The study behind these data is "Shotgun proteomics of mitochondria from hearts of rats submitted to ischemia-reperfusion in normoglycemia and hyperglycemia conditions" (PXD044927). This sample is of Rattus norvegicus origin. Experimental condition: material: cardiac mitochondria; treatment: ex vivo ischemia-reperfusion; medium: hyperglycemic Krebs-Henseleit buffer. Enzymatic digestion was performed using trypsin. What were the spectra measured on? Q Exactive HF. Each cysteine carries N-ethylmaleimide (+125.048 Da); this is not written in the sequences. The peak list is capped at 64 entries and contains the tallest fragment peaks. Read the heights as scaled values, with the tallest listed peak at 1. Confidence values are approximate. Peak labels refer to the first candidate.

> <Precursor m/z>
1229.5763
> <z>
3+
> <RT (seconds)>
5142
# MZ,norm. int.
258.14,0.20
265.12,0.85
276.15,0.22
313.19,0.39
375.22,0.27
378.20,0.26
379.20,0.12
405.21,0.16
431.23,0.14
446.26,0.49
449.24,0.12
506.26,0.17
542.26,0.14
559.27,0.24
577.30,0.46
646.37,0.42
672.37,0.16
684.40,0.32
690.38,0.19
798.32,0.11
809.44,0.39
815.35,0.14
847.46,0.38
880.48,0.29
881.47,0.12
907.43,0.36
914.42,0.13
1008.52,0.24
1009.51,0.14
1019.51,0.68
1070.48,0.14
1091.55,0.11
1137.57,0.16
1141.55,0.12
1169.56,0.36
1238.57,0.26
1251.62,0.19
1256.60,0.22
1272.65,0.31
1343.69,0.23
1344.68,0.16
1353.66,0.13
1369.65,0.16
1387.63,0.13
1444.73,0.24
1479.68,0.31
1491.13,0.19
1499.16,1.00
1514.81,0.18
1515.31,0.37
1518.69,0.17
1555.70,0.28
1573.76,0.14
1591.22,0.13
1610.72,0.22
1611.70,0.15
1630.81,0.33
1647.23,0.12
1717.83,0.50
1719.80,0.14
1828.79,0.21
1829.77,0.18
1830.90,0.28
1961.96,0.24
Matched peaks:
276.15 → y(2) +EK
375.22 → y(3) +V
446.26 → y(4) +A
646.37 → y(6) +SL
809.44 → y(7) +Y
880.48 → y(8) +A
1008.52 → y(9) +Q
1137.57 → y(10) +E
1251.62 → y(11) +N
1479.68 → y(12) +C
1610.72 → y(13) +M
1828.79 → y(15) +SM
1499.16 → y(24)(2+)
1555.70 → y(25)(2+) +L
1591.22 → y(26)(2+) +A
265.12 → b(2) +TY
378.20 → b(3) +L
506.26 → b(4) +Q
577.30 → b(5) +A
690.38 → b(6) +L
258.14 → y(2)-18
672.37 → b(6)-18
313.19 → internal LQA
405.21 → internal YLQ
ID: TYLQALPYFDRLDYVSMMCNEQAYSLAVEK, 99%
PTMs: only the fixed ones; Formula: C166H248N38O51S3; Theoretical neutral mass: 3685.7143 Da; Mass error: -2.0 ppm; Matched intensity: 47%; Bond coverage: 17 of 29; Order taken from the database: T1-Y2, P7-V15, S16-M17, S25-L26, E29-K30